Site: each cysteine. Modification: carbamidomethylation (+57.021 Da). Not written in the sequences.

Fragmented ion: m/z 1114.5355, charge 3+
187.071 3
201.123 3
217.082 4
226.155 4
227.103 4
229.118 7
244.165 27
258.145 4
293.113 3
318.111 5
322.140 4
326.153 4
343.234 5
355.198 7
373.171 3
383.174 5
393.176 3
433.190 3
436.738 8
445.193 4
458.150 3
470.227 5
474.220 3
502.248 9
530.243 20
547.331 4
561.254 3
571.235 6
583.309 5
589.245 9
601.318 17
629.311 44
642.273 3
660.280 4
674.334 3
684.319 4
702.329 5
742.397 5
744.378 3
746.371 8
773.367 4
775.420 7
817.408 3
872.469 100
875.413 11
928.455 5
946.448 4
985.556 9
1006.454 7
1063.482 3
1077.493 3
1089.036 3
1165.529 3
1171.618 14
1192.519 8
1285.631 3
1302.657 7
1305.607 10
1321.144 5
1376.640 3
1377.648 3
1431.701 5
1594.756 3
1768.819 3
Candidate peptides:
1. LDTDSGIASYAAPEKDLYEMGEIPPMGFVPK (confidence 99%)
Modifications: none; Elemental formula: C150H229N33O49S2; Theoretical neutral mass: 3340.5883 Da; Source protein: Crotonyl-CoA reductase (ccrA, Q5LXF6); Position in protein: 3-33; Species: Ruegeria pomeroyi; Residues the ladder does not order: L1-D2, T3-D4, S5-G6, S9-A12, P13-L17, G21-E22, P25-F28, P30-K31
Ions assigned: 187.07 -> int(GE), 201.12 -> a2, 217.08 -> int(DT), 226.16 -> y2-H2O, 227.10 -> int(PE), 229.12 -> b2, 244.17 -> y2, 258.15 -> int(EK), 293.11 -> int(YE), 318.11 -> int(EMG), 322.14 -> int(ASY), 326.15 -> int(PPM), 343.23 -> y3, 355.20 -> int(PEK), 373.17 -> int(EKD), 383.17 -> int(PPMG), 393.18 -> int(ASYA), 433.19 -> int(PMGF), 436.74 -> y8^2, 445.19 -> b4, 470.23 -> int(PEKD), 530.24 -> int(PPMGF), 561.25 -> a6, 571.24 -> b6-H2O, 583.31 -> int(PEKDL), 589.25 -> b6, 629.31 -> int(PPMGFV), 674.33 -> a7, 684.32 -> b7-H2O, 702.33 -> b7, 746.37 -> int(PEKDLY), 773.37 -> b8, 775.42 -> y7, 872.47 -> y8, 985.56 -> y9, 1089.04 -> y19^2, 1165.53 -> b12, 1171.62 -> y11, 1285.63 -> y12-NH3, 1302.66 -> y12, 1431.70 -> y13, 1594.76 -> y14

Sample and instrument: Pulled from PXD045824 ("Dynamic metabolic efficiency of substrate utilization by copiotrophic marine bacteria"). The study covers Alteromonas macleodii and Ruegeria pomeroyi DSS-3. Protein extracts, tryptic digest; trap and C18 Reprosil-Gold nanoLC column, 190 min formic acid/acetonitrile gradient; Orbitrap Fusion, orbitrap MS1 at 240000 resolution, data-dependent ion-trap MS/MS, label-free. Digestion protease: trypsin. Mass spectrometer used: Orbitrap Fusion.